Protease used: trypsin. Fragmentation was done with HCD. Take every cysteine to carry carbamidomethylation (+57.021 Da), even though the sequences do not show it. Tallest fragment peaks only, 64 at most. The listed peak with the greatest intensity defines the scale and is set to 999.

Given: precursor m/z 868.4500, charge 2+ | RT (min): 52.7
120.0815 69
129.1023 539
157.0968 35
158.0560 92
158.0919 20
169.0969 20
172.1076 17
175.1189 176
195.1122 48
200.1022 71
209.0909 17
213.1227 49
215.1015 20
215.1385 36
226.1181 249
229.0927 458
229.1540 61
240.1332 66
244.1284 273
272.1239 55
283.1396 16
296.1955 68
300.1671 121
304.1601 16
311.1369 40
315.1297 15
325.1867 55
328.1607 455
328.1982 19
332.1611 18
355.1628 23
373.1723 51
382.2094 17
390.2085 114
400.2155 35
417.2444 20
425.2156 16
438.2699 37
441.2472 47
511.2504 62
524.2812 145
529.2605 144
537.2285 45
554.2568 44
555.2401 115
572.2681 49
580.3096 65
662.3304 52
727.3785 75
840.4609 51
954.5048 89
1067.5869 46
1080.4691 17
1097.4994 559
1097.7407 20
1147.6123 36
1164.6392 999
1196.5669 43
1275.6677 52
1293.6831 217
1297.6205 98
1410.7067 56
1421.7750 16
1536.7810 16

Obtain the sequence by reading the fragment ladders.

The neutral mass is 1734.885 Da for the 2+ precursor at m/z 868.4500.

y series, C-terminal end first, starting from the mass of water plus a proton (19.018):
y1 175.1189: +156.1011 = R
y2 304.1601: +129.0412 = E
y3 417.2444: +113.0843 = L/I
y4 580.3096: +163.0652 = Y
y5 727.3785: +147.0689 = F
y6 840.4609: +113.0824 = L/I
y7 954.5048: +114.0439 = N
y8 1067.5869: +113.0821 = L/I
y9 1164.6392: +97.0523 = P
y10 1293.6831: +129.0439 = E
y11 1421.7750: +128.0919 = K
From the last y ion to the intact peptide (MH+): 314.12 = unidentified residues

From the N-terminus, the b series, with one proton (1.007) as its origin:
b2 200.1022: +199.0949 = possibly A + Q
b3 315.1297: +115.0275 = D
b5 572.2681: +257.1384 = possibly E + K, or R + T

The steps fix <gap 199.0949>DKEPLNLFYLER, where a mass stands for residues that they leave open. Leu and Ile weigh the same, so both are written L.

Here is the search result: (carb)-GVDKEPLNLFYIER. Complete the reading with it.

- (carb)-GV: calculated 199.096, observed 199.0949
Whole peptide: calculated 1734.894 Da, measured 1734.885.

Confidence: fairly high, 90%
Fragment ions: 175.1189 y(1) | 304.1601 y(2) | 417.2444 y(3) | 580.3096 y(4) | 727.3785 y(5) | 840.4609 y(6) | 954.5048 y(7) | 1067.5869 y(8) | 1164.6392 y(9) | 1293.6831 y(10) | 1421.7750 y(11) | 200.1022 b(2) | 315.1297 b(3) | 572.2681 b(5) | 158.0919 y(1)-NH3 | 400.2155 y(3)-NH3 | 1147.6123 y(9)-NH3 | 1275.6677 y(10)-H2O | 425.2156 b(4)-H2O | 554.2568 b(5)-H2O | 555.2401 b(5)-NH3 | 172.1076 a(2) | 325.1867 internal PLN | 355.1628 internal DKE-H2O | 373.1723 internal DKE | 438.2699 internal PLNL | 120.0815 imm(F)